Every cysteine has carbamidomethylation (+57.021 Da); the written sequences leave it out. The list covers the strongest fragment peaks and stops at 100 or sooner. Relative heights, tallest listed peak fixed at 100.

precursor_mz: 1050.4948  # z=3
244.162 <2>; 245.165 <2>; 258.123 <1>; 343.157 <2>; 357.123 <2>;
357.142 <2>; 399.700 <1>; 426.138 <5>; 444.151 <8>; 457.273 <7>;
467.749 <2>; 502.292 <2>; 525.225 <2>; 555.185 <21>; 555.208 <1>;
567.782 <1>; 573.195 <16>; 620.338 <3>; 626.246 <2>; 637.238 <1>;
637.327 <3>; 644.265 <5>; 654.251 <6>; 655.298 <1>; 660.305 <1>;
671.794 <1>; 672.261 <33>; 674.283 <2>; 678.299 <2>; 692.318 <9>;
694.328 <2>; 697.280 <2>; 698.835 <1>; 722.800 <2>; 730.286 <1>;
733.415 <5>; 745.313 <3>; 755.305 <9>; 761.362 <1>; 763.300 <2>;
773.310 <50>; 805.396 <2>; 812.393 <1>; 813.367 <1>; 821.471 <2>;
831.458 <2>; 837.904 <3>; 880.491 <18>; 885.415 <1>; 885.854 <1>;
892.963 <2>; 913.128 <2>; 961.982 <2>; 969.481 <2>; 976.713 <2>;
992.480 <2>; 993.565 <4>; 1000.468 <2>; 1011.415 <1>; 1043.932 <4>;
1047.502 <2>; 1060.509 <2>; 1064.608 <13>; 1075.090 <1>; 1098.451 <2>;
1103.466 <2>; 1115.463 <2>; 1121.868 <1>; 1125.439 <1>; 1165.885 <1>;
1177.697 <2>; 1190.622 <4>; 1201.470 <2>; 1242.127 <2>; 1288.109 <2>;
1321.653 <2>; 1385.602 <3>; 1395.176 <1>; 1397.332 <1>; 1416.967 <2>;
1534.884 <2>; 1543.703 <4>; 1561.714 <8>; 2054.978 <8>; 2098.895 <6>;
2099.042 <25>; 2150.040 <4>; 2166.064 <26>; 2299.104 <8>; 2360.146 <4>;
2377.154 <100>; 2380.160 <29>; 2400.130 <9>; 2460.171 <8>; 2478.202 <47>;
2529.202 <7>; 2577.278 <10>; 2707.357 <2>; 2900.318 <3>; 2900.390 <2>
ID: (pyro)-QGMGSEVTPNPDSSNSQSEGLAIFIYNVPK (prob. 90%)
Modifications: cyclisation to pyroglutamate on the N-terminus
Monoisotopic mass: 3148.4659 Da
Precursor mass error: -1.1 ppm
Bond coverage: 14 of 29
Protein match: Complement component 5 (c5, A0A8C9XJE4)
Residues: 407-436
Measured neutral mass: 3148.463 Da
Peak assignments: [(244.162, "y2"), (357.123, "b4"), (426.138, "b5-H2O"), (444.151, "b5"), (457.273, "y4"), (555.185, "b6-H2O"), (573.195, "b6"), (620.338, "y5"), (644.265, "a7"), (654.251, "b7-H2O"), (672.261, "b7"), (733.415, "y6"), (745.313, "a8"), (755.305, "b8-H2O"), (773.310, "b8"), (880.491, "y7"), (993.565, "y8"), (1064.608, "y9"), (1177.697, "y10"), (2166.064, "y20"), (2360.146, "y22-NH3"), (2377.154, "y22"), (2460.171, "y23-H2O"), (2478.202, "y23"), (2577.278, "y24")]

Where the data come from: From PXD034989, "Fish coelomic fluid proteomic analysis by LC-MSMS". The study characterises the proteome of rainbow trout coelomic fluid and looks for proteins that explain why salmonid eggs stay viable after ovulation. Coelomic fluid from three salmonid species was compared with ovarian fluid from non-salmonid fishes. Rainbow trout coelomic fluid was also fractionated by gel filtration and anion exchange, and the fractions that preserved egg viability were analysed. The protein sample was treated with trypsin for digestion. The mass spectrometer used for acquisition was timsTOF Pro.